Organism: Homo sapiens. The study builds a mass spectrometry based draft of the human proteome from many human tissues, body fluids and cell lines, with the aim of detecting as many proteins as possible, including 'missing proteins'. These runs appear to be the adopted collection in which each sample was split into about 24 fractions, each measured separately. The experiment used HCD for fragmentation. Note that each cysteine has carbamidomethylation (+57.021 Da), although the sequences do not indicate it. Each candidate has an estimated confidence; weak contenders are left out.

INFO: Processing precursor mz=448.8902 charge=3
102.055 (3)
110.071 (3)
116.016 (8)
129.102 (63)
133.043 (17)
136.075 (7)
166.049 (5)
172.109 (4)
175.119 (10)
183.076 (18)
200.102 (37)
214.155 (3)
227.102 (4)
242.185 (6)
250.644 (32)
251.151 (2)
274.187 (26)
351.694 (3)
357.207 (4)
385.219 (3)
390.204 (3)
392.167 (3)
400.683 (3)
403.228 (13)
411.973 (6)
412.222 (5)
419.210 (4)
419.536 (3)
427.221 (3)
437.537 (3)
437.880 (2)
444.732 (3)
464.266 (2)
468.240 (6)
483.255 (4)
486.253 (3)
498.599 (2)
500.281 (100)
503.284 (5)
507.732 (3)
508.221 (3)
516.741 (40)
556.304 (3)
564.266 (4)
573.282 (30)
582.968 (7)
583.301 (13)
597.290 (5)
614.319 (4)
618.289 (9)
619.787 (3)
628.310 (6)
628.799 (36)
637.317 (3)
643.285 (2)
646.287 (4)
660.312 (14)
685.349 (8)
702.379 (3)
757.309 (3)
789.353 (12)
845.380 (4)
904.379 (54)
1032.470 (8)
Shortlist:
#1 AQLKDECPEVR, probability 0.99
PTMs: only the fixed ones
Chemical formula: C55H93N17O20S
Protein's organism: Homo sapiens
Neutral mass: 1343.649 Da
Fragment matches:
  102.055 immonium E
  133.043 immonium C(cam)
  172.109 a2
  175.119 y1
  183.076 b2-NH3
  200.102 b2
  227.102 internal-PE
  242.185 internal-LK
  250.644 y4 2+
  274.187 y2
  385.219 y3-H2O
  403.228 y3
  483.255 y4-NH3
  486.253 internal-LKDE
  500.281 y4
  507.732 y8-H2O 2+
  516.741 y8 2+
  556.304 b5
  573.282 y9 2+
  628.310 y10-H2O 2+
  628.799 y10-NH3 2+
  637.317 y10 2+
  643.285 y5-NH3
  660.312 y5
  685.349 b6
  789.353 y6
  845.380 b7
  904.379 y7
  1032.470 y8